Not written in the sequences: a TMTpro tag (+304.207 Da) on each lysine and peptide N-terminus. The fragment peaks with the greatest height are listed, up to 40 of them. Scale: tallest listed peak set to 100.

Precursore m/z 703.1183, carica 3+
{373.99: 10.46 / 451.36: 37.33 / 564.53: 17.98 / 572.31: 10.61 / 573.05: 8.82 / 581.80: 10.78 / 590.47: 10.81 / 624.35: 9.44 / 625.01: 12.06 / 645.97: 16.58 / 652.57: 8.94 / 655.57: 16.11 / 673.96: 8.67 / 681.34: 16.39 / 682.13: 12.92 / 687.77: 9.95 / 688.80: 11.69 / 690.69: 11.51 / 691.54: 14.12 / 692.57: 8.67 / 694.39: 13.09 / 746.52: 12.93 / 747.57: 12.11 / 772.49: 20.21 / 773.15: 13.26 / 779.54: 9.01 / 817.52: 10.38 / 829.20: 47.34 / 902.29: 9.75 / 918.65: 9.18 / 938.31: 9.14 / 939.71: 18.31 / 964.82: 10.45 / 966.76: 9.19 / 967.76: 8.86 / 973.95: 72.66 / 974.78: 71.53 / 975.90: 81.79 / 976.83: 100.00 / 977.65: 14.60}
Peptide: TALNLFFKLK (prob. 99%)
PTMs: only the fixed ones | Monoisotopic mass: 2106.3387 Da | Intensity explained: 21% | Bond coverage: 5 of 9 | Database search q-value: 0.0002 | Species: Homo sapiens
Fragment assignments: 829.20: b9(2+); 451.36: y1; 772.49: b8(2+); 564.53: y2; 645.97: y5(2+); 590.47: b3; 964.82: b6; 817.52: b5

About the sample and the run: Biological source: Homo sapiens. Peptides were generated by digestion with trypsin. Mass spectrometer Orbitrap Fusion Lumos, fragmentation CID. Fragment m/z values are accurate only to about 0.5.